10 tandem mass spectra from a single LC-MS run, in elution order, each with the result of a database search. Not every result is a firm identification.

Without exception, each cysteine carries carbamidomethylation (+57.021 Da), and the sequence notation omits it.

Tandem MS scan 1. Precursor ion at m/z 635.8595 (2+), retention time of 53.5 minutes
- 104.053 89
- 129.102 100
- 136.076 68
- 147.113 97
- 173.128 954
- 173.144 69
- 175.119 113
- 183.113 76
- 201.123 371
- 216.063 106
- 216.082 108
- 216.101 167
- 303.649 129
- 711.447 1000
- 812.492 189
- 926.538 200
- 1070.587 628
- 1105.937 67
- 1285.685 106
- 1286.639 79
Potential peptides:
#1 SLGSNTPINIVR | fairly high, 90%
Mass error: +0.3 ppm
Annotation: 173.128: a2, 175.119: y1, 183.113: b2-H2O, 201.123: b2, 711.447: y6, 812.492: y7, 926.538: y8, 1070.587: y10

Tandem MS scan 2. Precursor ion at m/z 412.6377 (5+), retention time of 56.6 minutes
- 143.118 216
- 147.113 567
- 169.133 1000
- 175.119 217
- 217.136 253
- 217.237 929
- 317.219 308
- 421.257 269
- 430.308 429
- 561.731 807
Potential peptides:
#1 LMSTIHKLDGEKYLIAVK | low, 60%
Annotation: 147.113: y1, 217.136: a2, 317.219: y3, 430.308: y4

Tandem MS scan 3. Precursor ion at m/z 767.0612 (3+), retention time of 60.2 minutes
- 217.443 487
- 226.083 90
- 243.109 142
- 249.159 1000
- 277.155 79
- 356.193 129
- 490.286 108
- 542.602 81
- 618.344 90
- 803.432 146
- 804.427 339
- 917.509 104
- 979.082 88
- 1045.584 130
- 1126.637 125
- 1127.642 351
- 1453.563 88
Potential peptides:
#1 YINQIENQNHNLSLQTLEK | low, 60%
Annotation: 249.159: a2, 277.155: b2, 356.193: internal-INQ, 490.286: y4, 618.344: y5, 1045.584: y9

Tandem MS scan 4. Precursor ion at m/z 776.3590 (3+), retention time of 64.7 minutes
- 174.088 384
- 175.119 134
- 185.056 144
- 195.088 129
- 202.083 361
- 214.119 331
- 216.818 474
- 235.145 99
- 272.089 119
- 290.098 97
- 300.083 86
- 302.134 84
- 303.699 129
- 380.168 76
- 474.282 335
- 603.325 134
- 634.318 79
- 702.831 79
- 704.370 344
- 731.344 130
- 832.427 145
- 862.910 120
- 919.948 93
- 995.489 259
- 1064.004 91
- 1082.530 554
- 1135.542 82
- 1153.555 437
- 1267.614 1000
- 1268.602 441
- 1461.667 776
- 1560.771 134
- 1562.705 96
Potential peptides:
#1 NSDSSIYVGHNASYQTEWLR | high, 99%
Mass error: -2.7 ppm
Annotation: 174.088: a2, 175.119: y1, 185.056: b2-NH3, 195.088: internal-GH, 202.083: b2, 272.089: internal-SDS-H2O, 290.098: internal-SDS, 300.083: b3-NH3, 380.168: internal-GHNA, 474.282: y3, 603.325: y4, 634.318: y10++, 702.831: y11++, 704.370: y5, 731.344: y12++, 832.427: y6, 995.489: y7, 1082.530: y8, 1135.542: y9-H2O, 1153.555: y9, 1267.614: y10, 1461.667: y12, 1560.771: y13

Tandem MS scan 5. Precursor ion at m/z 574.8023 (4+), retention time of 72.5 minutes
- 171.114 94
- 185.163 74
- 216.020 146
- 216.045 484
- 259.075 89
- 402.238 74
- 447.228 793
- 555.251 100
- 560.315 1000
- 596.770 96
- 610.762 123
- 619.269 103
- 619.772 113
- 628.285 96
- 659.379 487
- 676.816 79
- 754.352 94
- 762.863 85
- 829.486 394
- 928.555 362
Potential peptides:
#1 QM(+15.99)IAYHEAGHTIVGLVLSNAR | fairly high, 90%
Mass error: +0.3 ppm
Annotation: 171.114: internal-GL, 259.075: b2-NH3, 447.228: y4, 560.315: y5, 619.269: b11-H2O++, 619.772: b11-NH3++, 628.285: b11++, 659.379: y6, 754.352: b14-NH3++, 762.863: b14++, 829.486: y8, 928.555: y9

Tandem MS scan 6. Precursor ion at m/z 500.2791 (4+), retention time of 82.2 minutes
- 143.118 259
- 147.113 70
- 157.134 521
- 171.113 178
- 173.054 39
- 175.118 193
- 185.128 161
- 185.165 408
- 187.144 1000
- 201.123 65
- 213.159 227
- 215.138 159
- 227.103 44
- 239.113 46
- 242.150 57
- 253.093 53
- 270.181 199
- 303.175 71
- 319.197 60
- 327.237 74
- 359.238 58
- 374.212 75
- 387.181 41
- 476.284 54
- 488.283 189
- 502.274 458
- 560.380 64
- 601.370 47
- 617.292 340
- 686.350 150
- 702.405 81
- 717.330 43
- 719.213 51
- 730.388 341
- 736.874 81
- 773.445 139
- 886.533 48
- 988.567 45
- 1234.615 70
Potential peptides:
#1 TIVLVTHDMDEALKLATK | fairly high, 90%
Mass error: +0.3 ppm
Annotation: 147.113: y1, 187.144: a2, 215.138: b2, 319.197: y3, 560.380: y5, 686.350: y12++, 736.874: y13++, 988.567: y9

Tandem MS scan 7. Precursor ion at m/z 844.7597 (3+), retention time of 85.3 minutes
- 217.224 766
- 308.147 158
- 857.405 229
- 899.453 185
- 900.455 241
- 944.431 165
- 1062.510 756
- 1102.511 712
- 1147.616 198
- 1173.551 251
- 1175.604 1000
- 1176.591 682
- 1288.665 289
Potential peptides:
#1 SVQEADRIYILAAGTSYNAGFASK | fairly high, 90%
Mass error: -3.3 ppm
Annotation: 857.405: y8, 899.453: b8, 944.431: y9, 1062.510: b9, 1102.511: y11, 1173.551: y12, 1175.604: b10, 1288.665: b11

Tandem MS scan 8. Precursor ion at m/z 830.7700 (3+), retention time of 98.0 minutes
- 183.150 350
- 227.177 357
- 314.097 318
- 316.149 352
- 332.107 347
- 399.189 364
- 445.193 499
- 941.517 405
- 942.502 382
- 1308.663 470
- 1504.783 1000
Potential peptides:
#1 ESDIIISDLPVGFYPNDKIAQR | low, 60%
Annotation: 227.177: internal-II, 314.097: b3-H2O, 316.149: internal-SDI, 332.107: b3, 445.193: b4, 941.517: y8, 1308.663: y11, 1504.783: y13

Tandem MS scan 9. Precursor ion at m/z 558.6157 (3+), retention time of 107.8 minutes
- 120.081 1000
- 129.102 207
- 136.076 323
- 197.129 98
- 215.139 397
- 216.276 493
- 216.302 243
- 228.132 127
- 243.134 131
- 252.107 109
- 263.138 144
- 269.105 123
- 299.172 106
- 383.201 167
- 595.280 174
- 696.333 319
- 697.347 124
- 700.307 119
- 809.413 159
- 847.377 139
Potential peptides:
#1 INIQSSAIFDAMHNL | fairly high, 90%
Mass error: +0.6 ppm
Annotation: 120.081: imm(F), 228.132: b2, 383.201: y3, 697.347: b7-NH3, 700.307: y6, 847.377: y7

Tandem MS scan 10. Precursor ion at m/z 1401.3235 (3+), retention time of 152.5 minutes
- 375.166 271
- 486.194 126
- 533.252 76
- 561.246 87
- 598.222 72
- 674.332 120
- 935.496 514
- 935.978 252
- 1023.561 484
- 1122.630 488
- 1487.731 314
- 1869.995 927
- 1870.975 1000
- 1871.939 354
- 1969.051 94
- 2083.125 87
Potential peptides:
#1 DNQQEAEPNYWIEDDSWLVPTAISYDVPFRDFTLK | low, 60%
Annotation: 375.166: internal-PNY, 486.194: b4, 561.246: internal-PNYW, 598.222: b5-NH3, 674.332: internal-PNYWI, 935.496: y16++, 1023.561: y8, 1122.630: y9, 1487.731: y12, 1869.995: y16, 1969.051: y17

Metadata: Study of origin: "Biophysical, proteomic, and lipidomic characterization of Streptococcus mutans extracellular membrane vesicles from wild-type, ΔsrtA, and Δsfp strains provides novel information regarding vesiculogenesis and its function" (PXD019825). Organism of origin: Streptococcus mutans serotype C. The sample: material: cytoplasmic membrane; medium: Terleckyj defined medium; genotype: sfp deletion. Cleaved with trypsin. MS used: Q Exactive HF.